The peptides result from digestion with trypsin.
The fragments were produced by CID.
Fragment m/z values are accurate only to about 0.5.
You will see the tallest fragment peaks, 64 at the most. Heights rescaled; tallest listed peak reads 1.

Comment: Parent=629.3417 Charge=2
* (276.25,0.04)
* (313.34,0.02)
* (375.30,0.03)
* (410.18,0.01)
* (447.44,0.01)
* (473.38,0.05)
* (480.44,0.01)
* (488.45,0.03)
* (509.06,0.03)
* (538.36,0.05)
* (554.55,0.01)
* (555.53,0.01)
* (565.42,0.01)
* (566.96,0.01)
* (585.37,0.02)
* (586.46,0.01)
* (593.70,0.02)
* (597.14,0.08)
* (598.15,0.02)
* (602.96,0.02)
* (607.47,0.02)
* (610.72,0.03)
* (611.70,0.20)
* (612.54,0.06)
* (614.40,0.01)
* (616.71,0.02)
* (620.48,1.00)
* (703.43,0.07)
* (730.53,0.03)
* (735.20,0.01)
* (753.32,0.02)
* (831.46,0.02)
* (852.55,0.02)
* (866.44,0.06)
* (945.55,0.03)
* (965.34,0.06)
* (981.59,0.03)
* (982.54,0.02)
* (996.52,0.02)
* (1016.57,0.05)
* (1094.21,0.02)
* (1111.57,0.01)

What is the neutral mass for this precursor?
With 1.00728 as the proton mass, (m/z − 1.00728) × 2 = 1256.669 Da.

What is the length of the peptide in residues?
11 residues.

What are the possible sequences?
QLANQSQLVEK
Posterior probability: 99%

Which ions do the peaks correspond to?
620.48 = precursor-H2O 2+ | 703.43 = y6 | 866.44 = b8-NH3 | 1016.57 = y9 | 538.36 = b5-NH3 | 473.38 = y8 2+ | 276.25 = y2 | 945.55 = y8 | 375.30 = y3 | 488.45 = y4 | 509.06 = y9 2+ | 831.46 = y7 | 982.54 = b9

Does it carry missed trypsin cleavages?
No site was missed.